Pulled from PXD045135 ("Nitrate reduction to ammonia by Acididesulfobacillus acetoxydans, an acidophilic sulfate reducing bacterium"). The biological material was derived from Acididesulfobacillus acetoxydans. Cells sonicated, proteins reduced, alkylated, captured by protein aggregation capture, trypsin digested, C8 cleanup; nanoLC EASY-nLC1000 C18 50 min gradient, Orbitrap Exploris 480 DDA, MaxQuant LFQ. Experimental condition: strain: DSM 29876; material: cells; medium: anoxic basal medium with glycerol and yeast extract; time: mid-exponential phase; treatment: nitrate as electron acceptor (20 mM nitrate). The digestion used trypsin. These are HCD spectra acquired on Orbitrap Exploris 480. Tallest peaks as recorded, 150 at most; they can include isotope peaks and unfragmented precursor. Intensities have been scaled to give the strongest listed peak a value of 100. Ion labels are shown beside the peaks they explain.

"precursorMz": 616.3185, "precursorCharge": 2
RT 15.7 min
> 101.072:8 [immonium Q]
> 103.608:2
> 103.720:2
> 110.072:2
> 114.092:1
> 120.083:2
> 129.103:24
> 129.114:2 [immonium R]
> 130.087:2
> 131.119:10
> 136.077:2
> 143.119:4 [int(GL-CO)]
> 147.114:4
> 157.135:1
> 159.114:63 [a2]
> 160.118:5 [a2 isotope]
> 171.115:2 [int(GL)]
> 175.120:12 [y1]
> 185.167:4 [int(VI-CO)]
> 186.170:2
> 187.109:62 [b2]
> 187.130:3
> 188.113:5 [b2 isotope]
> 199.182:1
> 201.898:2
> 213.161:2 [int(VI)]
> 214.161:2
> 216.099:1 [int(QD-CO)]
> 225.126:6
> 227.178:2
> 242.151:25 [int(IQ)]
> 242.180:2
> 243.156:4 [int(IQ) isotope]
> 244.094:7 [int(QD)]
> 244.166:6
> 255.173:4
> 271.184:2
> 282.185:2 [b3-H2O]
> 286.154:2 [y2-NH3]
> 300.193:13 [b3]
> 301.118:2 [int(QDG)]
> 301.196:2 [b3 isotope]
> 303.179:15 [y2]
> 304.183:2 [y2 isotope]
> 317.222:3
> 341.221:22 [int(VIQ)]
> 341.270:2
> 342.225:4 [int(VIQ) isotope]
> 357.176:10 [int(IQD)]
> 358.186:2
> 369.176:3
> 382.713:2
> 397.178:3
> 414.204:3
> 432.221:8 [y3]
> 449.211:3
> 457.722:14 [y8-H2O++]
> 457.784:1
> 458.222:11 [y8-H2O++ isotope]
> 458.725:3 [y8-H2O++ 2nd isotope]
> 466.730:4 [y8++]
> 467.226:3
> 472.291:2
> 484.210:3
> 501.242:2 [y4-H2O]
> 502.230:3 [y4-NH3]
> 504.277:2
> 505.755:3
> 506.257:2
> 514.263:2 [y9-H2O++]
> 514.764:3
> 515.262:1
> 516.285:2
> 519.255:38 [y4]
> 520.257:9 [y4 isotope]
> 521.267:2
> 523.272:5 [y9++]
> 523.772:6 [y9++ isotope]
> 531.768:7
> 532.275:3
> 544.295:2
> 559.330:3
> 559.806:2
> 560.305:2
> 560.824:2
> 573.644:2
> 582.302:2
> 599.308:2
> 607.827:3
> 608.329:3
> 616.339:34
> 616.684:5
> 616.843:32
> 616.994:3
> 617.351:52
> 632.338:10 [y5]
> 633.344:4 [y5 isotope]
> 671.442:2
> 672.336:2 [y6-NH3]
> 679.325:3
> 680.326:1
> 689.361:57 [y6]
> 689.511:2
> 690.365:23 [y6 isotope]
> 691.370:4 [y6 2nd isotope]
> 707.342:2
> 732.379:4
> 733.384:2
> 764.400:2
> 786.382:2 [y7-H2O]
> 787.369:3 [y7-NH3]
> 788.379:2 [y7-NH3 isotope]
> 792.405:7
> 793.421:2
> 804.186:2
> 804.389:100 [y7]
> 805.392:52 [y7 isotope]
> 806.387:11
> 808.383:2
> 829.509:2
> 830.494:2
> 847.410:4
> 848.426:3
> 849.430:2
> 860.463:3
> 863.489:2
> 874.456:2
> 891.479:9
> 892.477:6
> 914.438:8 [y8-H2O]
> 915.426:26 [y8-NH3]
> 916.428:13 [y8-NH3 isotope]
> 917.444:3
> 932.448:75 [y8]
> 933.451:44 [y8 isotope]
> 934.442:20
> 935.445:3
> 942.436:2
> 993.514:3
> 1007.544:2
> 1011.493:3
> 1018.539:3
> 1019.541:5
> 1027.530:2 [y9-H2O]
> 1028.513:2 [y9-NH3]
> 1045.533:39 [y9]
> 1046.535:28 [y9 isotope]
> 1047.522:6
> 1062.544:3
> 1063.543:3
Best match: SVIQDGLSEQR [confident]
Monoisotopic mass: 1230.6204 Da | Precursor error: +1.6 ppm | Intensity explained: 68% | Species: Acididesulfobacillus acetoxydans | Measured neutral mass: 1230.622 Da | Order not shown by the fragments: S1-V2